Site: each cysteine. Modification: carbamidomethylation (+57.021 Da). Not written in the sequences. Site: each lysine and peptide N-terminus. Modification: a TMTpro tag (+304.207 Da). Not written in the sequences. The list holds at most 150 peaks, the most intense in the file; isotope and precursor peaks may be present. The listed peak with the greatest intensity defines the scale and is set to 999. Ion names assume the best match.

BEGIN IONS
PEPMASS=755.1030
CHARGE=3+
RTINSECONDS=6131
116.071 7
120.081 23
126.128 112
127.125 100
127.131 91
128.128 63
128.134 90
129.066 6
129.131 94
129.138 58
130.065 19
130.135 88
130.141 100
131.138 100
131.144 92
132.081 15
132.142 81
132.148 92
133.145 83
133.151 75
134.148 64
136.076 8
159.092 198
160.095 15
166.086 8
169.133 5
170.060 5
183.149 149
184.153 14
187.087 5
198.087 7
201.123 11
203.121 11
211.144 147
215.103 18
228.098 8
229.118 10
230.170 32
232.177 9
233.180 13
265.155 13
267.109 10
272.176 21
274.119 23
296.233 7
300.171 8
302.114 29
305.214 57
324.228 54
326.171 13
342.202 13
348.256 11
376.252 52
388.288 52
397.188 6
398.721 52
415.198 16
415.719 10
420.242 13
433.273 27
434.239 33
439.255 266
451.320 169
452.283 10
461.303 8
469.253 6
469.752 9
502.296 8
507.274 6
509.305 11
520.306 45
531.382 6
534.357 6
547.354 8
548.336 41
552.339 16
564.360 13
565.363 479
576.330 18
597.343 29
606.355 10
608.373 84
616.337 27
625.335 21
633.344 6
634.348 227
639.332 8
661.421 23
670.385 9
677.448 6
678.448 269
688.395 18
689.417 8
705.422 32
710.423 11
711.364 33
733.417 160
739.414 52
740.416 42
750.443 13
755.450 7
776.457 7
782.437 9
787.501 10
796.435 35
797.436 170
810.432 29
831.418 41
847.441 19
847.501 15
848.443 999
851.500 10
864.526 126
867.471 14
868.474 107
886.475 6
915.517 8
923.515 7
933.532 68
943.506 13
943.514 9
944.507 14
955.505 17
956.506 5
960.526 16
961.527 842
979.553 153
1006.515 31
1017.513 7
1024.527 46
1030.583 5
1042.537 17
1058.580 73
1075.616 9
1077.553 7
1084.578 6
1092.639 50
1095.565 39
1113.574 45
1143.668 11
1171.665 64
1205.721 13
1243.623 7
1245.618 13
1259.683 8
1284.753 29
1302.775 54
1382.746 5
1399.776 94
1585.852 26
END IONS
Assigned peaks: y1 (451.320); y2 (565.363); y3 (678.448); y4 (864.526); y5 (979.553); y6 (1092.639); y7 (1205.721); y8 (1302.775); b1 (376.252); b2 (433.273); b3 (520.306); b4 (634.348); b5 (733.417); b6 (848.443); b7 (961.527); b8 (1058.580); b9 (1171.665); b10 (1284.753); b11 (1399.776); b12 (1585.852); y2-H2O (547.354); y2-NH3 (548.336); y3-NH3 (661.421); y4-NH3 (847.501); y6-NH3 (1075.616); b3-H2O (502.296); b4-H2O (616.337); b6-NH3 (831.418); b7-H2O (943.514); b7-NH3 (944.507); b11-NH3 (1382.746); a1 (348.256); a4 (606.355); a5 (705.422); a7 (933.532); a8 (1030.583); a9 (1143.668); internal LP-CO (183.149); internal DL-CO (201.123); internal LP (211.144); internal VD (215.103); internal DL (229.118); internal WL-CO (272.176); internal DW-CO (274.119); internal WL (300.171); internal DW (302.114); internal LPL (324.228); internal DLP (326.171); internal LLD (342.202); internal LDW (415.198); internal DLPL (439.255); internal PLLDW (625.335); imm W (159.092); whole tag (305.214); tag reporter (126.128); tag reporter (127.125); tag reporter (127.131); tag reporter (128.128); tag reporter (128.134); tag reporter (129.131); tag reporter (129.138); tag reporter (130.135); tag reporter (130.141); tag reporter (131.138); tag reporter (131.144); tag reporter (132.142); tag reporter (132.148); tag reporter (133.145); tag reporter (133.151); tag reporter (134.148); imm W iso1 (160.095); internal LP-CO iso1 (184.153)
Leading candidate: AGSNVDLPLLDWLNK
Confidence: 99%
Modified residues: only the fixed ones
Calculated monoisotopic mass: 2262.2869 Da
Mass error: +0.1 ppm
Share of listed intensity explained: 82%
Backbone bonds with an ion: 14 of 14
Precursor neutral mass: 2262.287 Da
Cleavage: one end was not made by the enzyme
Order taken from the database: none

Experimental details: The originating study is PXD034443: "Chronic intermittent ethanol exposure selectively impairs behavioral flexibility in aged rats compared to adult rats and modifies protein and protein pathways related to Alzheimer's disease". The sample originates from Rattus norvegicus. Recorded for this sample: material: hippocampus; time: young adult (8 weeks old at start); tmt mix: ethanol gavage and water gavage rats; fraction: 16. Cleavage enzyme: trypsin. What were the spectra measured on? Q Exactive HF.